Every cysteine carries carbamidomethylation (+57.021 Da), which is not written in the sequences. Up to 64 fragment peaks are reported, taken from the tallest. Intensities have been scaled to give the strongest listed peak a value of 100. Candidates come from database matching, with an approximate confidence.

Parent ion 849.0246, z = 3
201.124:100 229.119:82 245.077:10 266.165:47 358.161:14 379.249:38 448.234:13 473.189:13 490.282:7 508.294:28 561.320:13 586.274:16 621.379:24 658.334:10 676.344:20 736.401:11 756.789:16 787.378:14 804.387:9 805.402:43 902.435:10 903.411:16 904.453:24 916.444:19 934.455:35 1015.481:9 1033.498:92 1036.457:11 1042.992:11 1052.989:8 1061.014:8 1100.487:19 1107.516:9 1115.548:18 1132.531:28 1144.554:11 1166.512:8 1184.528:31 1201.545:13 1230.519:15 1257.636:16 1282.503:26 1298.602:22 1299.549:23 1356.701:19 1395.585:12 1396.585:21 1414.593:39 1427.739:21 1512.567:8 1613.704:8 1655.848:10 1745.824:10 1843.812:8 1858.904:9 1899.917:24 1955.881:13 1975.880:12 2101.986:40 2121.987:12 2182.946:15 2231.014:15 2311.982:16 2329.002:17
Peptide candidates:
* VEEDLK(+4.03)ADEPSS(+79.97)EES(+79.97)DLEIDK(+4.03) (75%)
* VEEDLK(+4.03)ADEPS(+79.97)SEES(+79.97)DLEIDK(+4.03) (20%)
Observed mass: 2544.052 Da
Peak annotations for the first candidate:
201.124 100 a2
229.119 82 b2
245.077 10 internal-ED
266.165 47 y2
358.161 14 b3
379.249 38 y3
448.234 13 internal-K(+4.03)ADE
473.189 13 b4
490.282 7 y4-H2O
508.294 28 y4
561.320 13 unknown
586.274 16 b5
621.379 24 y5
658.334 10 unknown
676.344 20 unknown
736.401 11 y6
756.789 16 y12^2+
787.378 14 unknown
804.387 9 unknown
805.402 43 unknown
902.435 10 unknown
903.411 16 y7
904.453 24 b8
916.444 19 unknown
934.455 35 unknown
1015.481 9 b9-H2O
1033.498 92 b9
1036.457 11 unknown
1042.992 11 unknown
1052.989 8 unknown
1061.014 8 unknown
1100.487 19 unknown
1107.516 9 unknown
1115.548 18 unknown
1132.531 28 unknown
1144.554 11 unknown
1166.512 8 unknown
1184.528 31 unknown
1201.545 13 unknown
1230.519 15 y10-H3PO4
1257.636 16 unknown
1282.503 26 unknown
1298.602 22 unknown
1299.549 23 unknown
1356.701 19 unknown
1395.585 12 unknown
1396.585 21 unknown
1414.593 39 y12-H3PO4
1427.739 21 unknown
1512.567 8 y12
1613.704 8 unknown
1655.848 10 unknown
1745.824 10 unknown
1843.812 8 unknown
1858.904 9 unknown
1899.917 24 unknown
1955.881 13 unknown
1975.880 12 unknown
2101.986 40 unknown
2121.987 12 unknown
2182.946 15 unknown
2231.014 15 unknown
2311.982 16 unknown
2329.002 17 unknown

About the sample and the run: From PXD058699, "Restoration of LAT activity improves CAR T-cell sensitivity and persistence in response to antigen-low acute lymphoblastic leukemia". Source species: Homo sapiens. The proteins were cleaved with trypsin. For these measurements the instrument was Q Exactive HF-X. Peaks come from MaxQuant's processed lists, in which most multiply charged fragments are given as 1+.